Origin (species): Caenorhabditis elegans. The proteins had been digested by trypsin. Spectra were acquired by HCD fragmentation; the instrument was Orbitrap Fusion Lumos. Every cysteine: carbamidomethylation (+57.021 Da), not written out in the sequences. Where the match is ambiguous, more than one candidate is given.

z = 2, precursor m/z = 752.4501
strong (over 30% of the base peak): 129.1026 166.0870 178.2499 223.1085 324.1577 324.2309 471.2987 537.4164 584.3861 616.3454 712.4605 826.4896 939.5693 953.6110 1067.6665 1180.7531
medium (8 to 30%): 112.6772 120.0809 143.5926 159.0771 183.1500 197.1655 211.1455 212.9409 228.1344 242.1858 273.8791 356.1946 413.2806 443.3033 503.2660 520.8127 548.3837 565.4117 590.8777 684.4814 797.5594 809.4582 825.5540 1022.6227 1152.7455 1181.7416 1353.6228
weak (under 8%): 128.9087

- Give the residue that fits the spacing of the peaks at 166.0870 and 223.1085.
  The two peaks differ by 57.0215; this matches glycine (G), residue mass 57.0215.

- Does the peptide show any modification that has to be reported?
  The answer is no.

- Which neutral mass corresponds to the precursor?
  From (m/z − 1.00728) × 2 we get 1502.886 Da.

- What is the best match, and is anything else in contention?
  KIPLLFLQNITGF
Confidence: near certain, 99%

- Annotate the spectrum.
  {"y1": 166.0870, "y2": 223.1085, "y3": 324.1577, "b2": 242.1858, "b5": 565.4117, "b7": 825.5540, "b7(2+)": 413.2806, "b8": 953.6110, "b9": 1067.6665, "b10": 1180.7531, "b10(2+)": 590.8777, "b5-NH3": 548.3837, "a5": 537.4164, "internal IPL": 324.2309, "internal LQN": 356.1946, "internal PLLF": 471.2987, "internal FLQN": 503.2660, "internal PLLFL": 584.3861, "imm F": 120.0809}

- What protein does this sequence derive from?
  Probable methylcrotonoyl-CoA carboxylase beta chain, mitochondrial (mccc-2, P34385), residues 440 to 452.

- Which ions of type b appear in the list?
  b2, b5, b7, b8, b9 and b10.

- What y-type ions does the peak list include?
  y1, y2 and y3.

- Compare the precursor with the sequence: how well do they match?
  The calculated m/z comes out at 752.4503, for an error of -0.3 ppm.